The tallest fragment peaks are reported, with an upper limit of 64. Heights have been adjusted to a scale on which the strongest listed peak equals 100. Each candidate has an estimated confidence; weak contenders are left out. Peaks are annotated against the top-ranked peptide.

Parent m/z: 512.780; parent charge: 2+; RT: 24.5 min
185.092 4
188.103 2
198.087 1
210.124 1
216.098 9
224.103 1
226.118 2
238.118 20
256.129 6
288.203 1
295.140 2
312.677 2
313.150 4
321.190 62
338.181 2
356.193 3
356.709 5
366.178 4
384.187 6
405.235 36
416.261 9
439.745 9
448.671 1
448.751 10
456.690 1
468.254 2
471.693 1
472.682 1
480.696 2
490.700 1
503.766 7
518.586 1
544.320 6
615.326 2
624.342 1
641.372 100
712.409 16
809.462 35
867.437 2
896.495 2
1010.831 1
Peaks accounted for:
288.203	y2 +LR
416.261	y4 +GA
544.320	y5 +Q
641.372	y6 +P
321.190	y6^2+
712.409	y7 +A
356.709	y7^2+
809.462	y8 +P
405.235	y8^2+
896.495	y9 +S
448.751	y9^2+
216.098	b3 +AGS
313.150	b4 +P
384.187	b5 +A
624.342	y6-NH3
312.677	y6-NH3^2+
439.745	y9-H2O^2+
468.254	y10-H2O^2+
198.087	b3-H2O
295.140	b4-H2O
366.178	b5-H2O
188.103	a3
356.193	a5
185.092	int. SP
226.118	int. PQ
238.118	int. SPA-H2O
256.129	int. SPA
Rank 1: AGSPAPQGALR (high)
Calculated mass: 1023.5461 Da
Intensity explained: 94%
Cleavages seen: 7 of 10
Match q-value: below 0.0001
Protein: Dolichyl-phosphate-mannose--protein mannosyltransferase (CTHT_0059600, G0SET1)
Protein's organism: Chaetomium thermophilum
Observed mass: 1023.545 Da

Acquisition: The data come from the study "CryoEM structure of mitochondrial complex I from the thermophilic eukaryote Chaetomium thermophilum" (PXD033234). Sample species: Thermochaetoides thermophila. Purified complex I reduced with TCEP, alkylated with IAA, digested on S-Trap, C18 desalted; nanoLC on 50 cm C18 column, 45 min gradient, Orbitrap Fusion Lumos data-dependent HCD. Experimental condition: material: purified mitochondrial complex I. The digest was prepared with trypsin. Instrument: Orbitrap Fusion Lumos, HCD.